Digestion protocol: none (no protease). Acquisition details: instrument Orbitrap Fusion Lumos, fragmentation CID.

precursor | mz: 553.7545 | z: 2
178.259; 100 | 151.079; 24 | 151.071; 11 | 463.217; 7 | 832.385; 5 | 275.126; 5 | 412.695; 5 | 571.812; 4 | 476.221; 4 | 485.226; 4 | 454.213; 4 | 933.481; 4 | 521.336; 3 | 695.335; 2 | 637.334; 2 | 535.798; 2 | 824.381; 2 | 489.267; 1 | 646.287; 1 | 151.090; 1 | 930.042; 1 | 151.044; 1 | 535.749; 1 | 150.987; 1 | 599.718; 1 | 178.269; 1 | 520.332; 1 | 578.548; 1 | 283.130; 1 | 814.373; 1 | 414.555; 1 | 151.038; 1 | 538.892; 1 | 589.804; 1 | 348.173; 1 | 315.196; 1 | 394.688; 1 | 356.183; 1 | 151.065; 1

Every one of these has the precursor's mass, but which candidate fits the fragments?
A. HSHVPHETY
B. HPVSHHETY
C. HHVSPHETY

HHVSPHETY, candidate C.

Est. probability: 0.99
Ions assigned:
283.13 → y2
646.29 → y5
832.39 → y7
485.23 → y8^2
275.13 → b2
695.34 → b6
348.17 → b6^2
824.38 → b7
412.70 → b7^2
463.22 → b8^2
814.37 → y7-H2O
476.22 → y8-H2O^2
356.18 → b3-H2O
454.21 → b8-H2O^2